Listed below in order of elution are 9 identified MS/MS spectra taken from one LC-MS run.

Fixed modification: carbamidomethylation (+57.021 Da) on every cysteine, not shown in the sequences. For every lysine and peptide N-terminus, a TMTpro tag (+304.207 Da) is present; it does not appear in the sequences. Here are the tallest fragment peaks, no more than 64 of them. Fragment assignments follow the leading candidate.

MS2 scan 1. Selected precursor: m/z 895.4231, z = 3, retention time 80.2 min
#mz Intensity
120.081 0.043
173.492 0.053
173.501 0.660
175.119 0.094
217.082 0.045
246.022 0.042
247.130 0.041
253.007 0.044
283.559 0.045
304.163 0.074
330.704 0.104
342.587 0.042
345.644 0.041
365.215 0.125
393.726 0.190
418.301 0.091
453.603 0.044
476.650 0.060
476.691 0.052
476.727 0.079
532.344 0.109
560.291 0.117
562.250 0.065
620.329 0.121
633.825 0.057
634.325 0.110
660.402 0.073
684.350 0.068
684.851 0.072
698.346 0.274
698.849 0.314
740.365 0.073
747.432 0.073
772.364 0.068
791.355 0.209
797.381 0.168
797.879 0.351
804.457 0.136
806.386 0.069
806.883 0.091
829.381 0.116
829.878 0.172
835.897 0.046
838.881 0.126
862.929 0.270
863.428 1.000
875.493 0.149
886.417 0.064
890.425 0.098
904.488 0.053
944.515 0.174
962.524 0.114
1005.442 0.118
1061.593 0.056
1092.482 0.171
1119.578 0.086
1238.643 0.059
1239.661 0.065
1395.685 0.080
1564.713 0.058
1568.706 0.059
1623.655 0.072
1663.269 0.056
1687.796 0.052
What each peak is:
175.12: y1
304.16: y2
418.30: b1
532.34: b2
562.25: y4
660.40: b3
747.43: b4
791.36: y6
804.46: b5
875.49: b6
890.43: y7
944.52: b7-H2O
962.52: b7
1005.44: y8
1061.59: b8
1092.48: y9
1623.66: y14
Hits:
#1 LNQSGASVGTDEESDVTQEEER	confident, 99%

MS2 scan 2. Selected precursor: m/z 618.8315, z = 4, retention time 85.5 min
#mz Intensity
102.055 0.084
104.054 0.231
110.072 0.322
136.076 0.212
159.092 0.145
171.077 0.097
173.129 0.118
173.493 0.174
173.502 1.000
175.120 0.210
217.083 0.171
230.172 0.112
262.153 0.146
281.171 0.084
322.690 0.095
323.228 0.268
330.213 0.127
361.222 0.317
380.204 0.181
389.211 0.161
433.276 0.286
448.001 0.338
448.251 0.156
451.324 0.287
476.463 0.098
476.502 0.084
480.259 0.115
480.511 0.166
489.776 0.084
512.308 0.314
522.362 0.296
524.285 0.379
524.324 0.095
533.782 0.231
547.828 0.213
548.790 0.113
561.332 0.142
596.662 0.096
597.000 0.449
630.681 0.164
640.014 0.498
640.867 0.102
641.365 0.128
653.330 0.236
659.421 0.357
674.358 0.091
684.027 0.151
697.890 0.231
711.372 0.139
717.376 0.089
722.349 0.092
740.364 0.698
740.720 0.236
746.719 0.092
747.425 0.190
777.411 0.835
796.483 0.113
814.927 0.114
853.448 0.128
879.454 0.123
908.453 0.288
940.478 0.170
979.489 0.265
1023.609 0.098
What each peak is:
104.05: Imm-M
110.07: Imm-H
159.09: Imm-W
330.21: y3++
433.28: b1
451.32: y1
512.31: y7++
522.36: y2
547.83: y8++
561.33: b2
640.87: y9++
641.37: y9++ isotope
659.42: y3
697.89: y10++
747.43: y11++
777.41: b4
796.48: y4
908.45: b5
979.49: b6
1023.61: y7
Hits:
#1 QQTDMAVNWAGGLHHAK	confident, 99%

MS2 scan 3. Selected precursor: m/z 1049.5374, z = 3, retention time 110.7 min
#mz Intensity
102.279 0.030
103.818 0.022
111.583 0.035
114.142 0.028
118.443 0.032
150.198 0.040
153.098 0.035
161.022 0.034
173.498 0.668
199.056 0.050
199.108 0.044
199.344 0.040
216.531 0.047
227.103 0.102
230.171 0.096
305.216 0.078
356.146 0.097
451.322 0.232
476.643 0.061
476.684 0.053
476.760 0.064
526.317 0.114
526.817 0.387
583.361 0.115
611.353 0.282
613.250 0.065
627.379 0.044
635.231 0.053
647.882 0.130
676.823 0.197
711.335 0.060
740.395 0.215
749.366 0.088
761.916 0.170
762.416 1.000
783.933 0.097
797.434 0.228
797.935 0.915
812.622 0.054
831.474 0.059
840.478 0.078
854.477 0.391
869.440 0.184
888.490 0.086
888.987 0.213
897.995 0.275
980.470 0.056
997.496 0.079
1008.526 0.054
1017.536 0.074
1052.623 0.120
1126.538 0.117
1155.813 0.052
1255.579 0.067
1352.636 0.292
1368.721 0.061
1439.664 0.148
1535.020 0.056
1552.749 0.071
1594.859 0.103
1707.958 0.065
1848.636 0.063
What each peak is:
199.11: internal PE-CO
227.10: internal PE
305.22: whole tag
356.15: internal PEE
451.32: y1
526.82: b4++
583.36: b5++
611.35: y2
613.25: internal PEEQE
647.88: b6++
676.82: y8++
711.34: y9-H2O++
740.40: y3
762.42: b8++
797.94: b9++
854.48: b10++
869.44: y4
888.99: b11-H2O++
898.00: b11++
980.47: y5-NH3
997.50: y5
1052.62: b4
1126.54: y6
1255.58: y7
1352.64: y8
1439.66: y9
1552.75: y10
1594.86: b9
1707.96: b10
Hits:
#1 KAEDIENDALSPEEQEECK	confident, 99%

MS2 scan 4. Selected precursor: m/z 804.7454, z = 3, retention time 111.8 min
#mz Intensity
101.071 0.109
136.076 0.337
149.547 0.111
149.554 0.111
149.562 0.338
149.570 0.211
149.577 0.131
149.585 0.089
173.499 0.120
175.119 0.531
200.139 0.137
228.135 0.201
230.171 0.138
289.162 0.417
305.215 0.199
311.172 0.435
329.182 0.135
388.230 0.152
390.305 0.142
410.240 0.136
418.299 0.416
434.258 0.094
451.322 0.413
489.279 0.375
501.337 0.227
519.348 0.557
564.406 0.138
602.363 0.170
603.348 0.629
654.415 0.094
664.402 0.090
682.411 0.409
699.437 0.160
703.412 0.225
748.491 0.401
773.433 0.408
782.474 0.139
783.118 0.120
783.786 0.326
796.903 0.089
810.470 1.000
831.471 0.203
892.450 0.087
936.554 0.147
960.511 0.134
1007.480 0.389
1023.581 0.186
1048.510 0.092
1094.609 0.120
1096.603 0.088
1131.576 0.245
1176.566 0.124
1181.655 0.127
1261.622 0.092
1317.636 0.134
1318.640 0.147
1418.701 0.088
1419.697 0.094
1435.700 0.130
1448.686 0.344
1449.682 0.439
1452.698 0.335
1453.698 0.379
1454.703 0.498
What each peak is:
101.07: Imm-Q
136.08: Imm-Y
175.12: y1
289.16: y3
305.22: whole tag
388.23: y4
390.31: a1
418.30: b1
489.28: y5
501.34: b2-H2O
519.35: b2
602.36: y6
654.42: a3
664.40: b3-H2O
682.41: b3
703.41: y7
782.47: a4
810.47: b4
831.47: y8
960.51: y9
1131.58: y11
1317.64: y13
1318.64: y13 isotope
1418.70: y14
1419.70: y14 isotope
1435.70: b11-NH3
Hits:
#1 ITYQPSTGEGNEQTITVGGR	confident, 99%

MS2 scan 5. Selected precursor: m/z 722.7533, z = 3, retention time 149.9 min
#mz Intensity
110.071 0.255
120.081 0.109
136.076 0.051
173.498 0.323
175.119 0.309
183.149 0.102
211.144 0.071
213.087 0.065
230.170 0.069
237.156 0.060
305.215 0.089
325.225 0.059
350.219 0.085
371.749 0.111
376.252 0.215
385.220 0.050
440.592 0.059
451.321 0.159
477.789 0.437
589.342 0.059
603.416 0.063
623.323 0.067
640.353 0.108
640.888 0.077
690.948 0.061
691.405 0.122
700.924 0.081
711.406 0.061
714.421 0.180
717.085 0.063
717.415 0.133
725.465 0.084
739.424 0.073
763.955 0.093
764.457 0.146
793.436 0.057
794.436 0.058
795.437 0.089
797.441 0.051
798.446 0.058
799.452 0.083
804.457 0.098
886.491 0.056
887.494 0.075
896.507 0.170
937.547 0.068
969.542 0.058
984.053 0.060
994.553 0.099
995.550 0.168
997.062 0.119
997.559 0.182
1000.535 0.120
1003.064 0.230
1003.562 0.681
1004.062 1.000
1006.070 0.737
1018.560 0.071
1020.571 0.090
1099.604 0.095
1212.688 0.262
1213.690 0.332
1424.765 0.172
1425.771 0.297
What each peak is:
110.07: Imm-H
120.08: Imm-F
175.12: y1
305.22: whole tag
371.75: b4++
376.25: b1
385.22: y3-NH3
477.79: b6++
623.32: y5-NH3
640.35: y5
640.89: b9++
714.42: b10++
717.09: parent-NH3+++
717.42: parent-NH3+++ isotope
725.47: b4-NH3
739.42: y6
763.96: b11++
764.46: b11++ isotope
886.49: y7
887.49: y15-NH3++
937.55: b6-NH3
1000.54: y8
1099.60: y9
1212.69: y10
1213.69: y10 isotope
1424.77: y12
1425.77: y12 isotope
Hits:
#1 APIRPDIVNFVHTNLR	confident, 99%

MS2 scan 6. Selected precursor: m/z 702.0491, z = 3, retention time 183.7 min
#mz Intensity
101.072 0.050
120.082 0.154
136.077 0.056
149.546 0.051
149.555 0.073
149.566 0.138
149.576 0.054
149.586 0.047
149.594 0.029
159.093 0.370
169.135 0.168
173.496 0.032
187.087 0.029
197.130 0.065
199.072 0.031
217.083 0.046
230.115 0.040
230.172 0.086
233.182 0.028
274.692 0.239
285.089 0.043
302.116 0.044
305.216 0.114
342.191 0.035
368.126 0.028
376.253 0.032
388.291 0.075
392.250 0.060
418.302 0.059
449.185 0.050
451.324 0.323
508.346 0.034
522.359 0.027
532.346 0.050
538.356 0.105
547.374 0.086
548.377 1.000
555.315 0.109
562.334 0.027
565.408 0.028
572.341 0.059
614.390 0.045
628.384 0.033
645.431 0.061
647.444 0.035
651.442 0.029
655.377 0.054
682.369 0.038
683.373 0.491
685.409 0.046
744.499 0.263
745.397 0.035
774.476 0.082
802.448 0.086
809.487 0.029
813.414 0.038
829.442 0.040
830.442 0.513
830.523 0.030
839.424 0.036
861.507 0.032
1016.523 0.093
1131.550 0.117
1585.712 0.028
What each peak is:
101.07: Imm-Q
120.08: Imm-F
136.08: Imm-Y
159.09: Imm-W
169.14: internal PV-CO
197.13: internal PV
199.07: internal DT-H2O
217.08: internal DT
230.12: internal TQ
274.69: y2++
302.12: internal WD
305.22: whole tag
392.25: b1
449.19: internal FWD
451.32: y1
548.38: y2
555.32: b2
647.44: y3
655.38: a3
683.37: b3
744.50: y4
802.45: a4
813.41: b4-NH3
830.44: b4
1016.52: b5
1131.55: b6
Hits:
#1 SYQFWDTQPVPK	confident, 99%

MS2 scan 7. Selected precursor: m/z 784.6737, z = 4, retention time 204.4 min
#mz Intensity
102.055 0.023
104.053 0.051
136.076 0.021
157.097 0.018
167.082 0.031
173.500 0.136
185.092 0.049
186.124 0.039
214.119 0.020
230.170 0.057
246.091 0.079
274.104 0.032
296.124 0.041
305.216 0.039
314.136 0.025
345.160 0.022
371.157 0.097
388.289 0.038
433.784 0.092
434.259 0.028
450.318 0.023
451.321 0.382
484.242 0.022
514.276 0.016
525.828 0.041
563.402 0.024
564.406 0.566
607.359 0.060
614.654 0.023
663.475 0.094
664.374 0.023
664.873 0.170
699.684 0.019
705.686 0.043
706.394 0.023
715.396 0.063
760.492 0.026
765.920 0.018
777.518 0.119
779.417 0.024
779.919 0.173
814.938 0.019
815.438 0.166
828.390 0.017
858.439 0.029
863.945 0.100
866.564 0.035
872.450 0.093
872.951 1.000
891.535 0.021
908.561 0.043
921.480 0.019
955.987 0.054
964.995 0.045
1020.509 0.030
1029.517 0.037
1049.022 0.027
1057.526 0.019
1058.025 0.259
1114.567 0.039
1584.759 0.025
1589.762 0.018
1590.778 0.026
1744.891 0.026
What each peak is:
102.06: Imm-E
104.05: Imm-M
136.08: Imm-Y
157.10: internal PS-CO
167.08: internal PS-H2O
185.09: internal PS
186.12: internal NV-CO
214.12: internal NV
246.09: internal MN
274.10: internal SEG
296.12: internal PSE-H2O
305.22: whole tag
314.14: internal PSE
345.16: internal MNV
371.16: internal ADPS
433.78: b2++
434.26: b1
451.32: y1
484.24: internal PSEGL
525.83: b4++
564.41: y2
607.36: b5++
663.48: y3
664.87: b6++
706.39: b7-H2O++
715.40: b7++
760.49: y4-NH3
777.52: y4
779.92: b8++
815.44: b9++
863.95: b10-H2O++
866.56: b2
872.95: b10++
891.54: y5-NH3
908.56: y5
921.48: b11++
955.99: b12-H2O++
965.00: b12++
1020.51: b13-H2O++
1029.52: b13++
1049.02: b14-H2O++
1058.03: b14++
1114.57: b15++
1744.89: b10
Hits:
#1 EKPSYDTEADPSEGLMNVLK	confident, 99%

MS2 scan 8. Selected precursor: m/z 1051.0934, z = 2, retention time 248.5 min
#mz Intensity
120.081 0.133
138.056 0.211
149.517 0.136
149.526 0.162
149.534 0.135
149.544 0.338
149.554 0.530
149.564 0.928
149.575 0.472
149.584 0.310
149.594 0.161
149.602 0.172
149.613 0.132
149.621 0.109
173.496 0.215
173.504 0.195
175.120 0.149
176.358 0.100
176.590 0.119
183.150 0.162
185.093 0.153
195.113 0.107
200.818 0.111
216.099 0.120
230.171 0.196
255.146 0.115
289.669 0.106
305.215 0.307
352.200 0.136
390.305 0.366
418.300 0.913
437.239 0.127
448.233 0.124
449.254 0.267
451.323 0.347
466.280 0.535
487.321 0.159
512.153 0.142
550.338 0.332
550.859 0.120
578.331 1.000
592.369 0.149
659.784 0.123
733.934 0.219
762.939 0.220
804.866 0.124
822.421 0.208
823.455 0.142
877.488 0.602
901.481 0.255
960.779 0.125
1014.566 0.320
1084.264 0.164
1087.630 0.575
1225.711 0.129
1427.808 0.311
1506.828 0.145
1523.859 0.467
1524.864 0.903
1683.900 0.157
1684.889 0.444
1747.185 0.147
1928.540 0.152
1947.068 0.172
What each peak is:
175.12: y1
255.15: y2-NH3
305.22: whole tag
352.20: y3-NH3
390.31: a1
418.30: b1
437.24: internal PPEL
449.25: y4-NH3
466.28: y4
550.34: a2
578.33: b2
877.49: y9
901.48: b5
1014.57: b6
1087.63: y11
1506.83: y15-NH3
1523.86: y15
1683.90: y16
Hits:
#1 LCPPELPIPGSGLPPPR	fairly confident, 90%

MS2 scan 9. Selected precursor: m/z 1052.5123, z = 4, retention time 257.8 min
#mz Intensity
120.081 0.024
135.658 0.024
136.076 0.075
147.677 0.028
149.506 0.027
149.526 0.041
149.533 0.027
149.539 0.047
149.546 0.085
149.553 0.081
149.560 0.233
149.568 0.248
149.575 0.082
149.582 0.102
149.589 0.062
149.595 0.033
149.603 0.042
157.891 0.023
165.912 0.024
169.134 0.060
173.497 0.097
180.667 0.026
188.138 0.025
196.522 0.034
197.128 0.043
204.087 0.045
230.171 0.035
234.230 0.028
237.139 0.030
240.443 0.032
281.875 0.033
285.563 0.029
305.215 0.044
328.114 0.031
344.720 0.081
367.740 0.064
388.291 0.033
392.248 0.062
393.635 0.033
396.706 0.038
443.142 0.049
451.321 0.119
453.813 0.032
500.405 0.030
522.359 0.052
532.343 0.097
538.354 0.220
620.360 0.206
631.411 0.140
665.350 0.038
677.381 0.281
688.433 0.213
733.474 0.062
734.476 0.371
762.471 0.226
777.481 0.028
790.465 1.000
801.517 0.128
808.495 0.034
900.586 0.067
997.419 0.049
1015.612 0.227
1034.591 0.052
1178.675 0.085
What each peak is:
136.08: Imm-Y
305.22: whole tag
328.11: internal PDD
367.74: y4++
443.14: internal PDDD
451.32: y1
532.34: b3
538.35: y2
631.41: b4
677.38: internal EDK
688.43: b5
734.48: y4
801.52: b6
900.59: b7
1015.61: b8
1178.68: b9
Hits:
#1 GGLVGLVDYPDDDEDDDEDEDKEDTLPVSK	fairly confident, 90%

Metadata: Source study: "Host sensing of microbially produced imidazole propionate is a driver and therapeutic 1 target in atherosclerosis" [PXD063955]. Taxon: Mus musculus. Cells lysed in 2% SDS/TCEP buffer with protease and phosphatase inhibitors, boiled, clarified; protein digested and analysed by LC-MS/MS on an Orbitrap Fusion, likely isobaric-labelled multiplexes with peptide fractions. The enzyme used for digestion was trypsin. The measurements used Orbitrap Fusion as the mass spectrometer and HCD for fragmentation.